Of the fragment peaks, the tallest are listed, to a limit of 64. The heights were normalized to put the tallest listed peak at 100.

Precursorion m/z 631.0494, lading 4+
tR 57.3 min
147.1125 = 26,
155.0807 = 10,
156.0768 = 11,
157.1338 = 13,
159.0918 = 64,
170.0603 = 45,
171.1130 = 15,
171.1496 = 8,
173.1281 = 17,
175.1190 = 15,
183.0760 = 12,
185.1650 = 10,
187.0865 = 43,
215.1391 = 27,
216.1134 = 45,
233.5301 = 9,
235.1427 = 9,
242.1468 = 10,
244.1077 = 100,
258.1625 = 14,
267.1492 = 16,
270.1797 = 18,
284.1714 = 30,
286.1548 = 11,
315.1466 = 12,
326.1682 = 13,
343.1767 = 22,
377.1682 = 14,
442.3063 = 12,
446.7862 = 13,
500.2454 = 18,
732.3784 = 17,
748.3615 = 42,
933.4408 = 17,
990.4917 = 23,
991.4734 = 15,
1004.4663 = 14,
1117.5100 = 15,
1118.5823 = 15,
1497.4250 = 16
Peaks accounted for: 147.1125 y1 +K; 284.1714 y2 +H; 500.2454 y4 +SE; 748.3615 y6 +TF; 990.4917 y8 +EI; 1118.5823 y9 +K; 244.1077 b2 +GW; 343.1767 b3 +V; 216.1134 a2; 215.1391 internal-IT; 286.1548 internal-WV; 315.1466 internal-WQ; 159.0918 imm(W)
Leading candidate: GWVWQAGC[+57.0215]ESELKEITFSEHK
Certainty: 0.90
Calculated mass: 2520.1744 Da; Error: -2.3 ppm; Share of listed intensity explained: 51%; Bonds covered: 8 of 20; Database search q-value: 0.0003; Protein match: RRM domain-containing protein (MMYC01_202069, A0A175WDB3); Taxon: Madurella mycetomatis; Measured neutral mass: 2520.168 Da

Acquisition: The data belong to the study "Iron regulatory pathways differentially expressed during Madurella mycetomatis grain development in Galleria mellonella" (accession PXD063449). Sample organism: Madurella mycetomatis. Conditions of this sample: strain: MM55; material: mycelia; treatment: iron limitation; time: 7 days; medium: iron-deplete yeast nitrogen base with glucose and glutamine, pH 6.5; extract: SDS lysate, FASP tryptic digest. The digesting enzyme was trypsin. Fragment spectra were generated by HCD and measured on Q Exactive.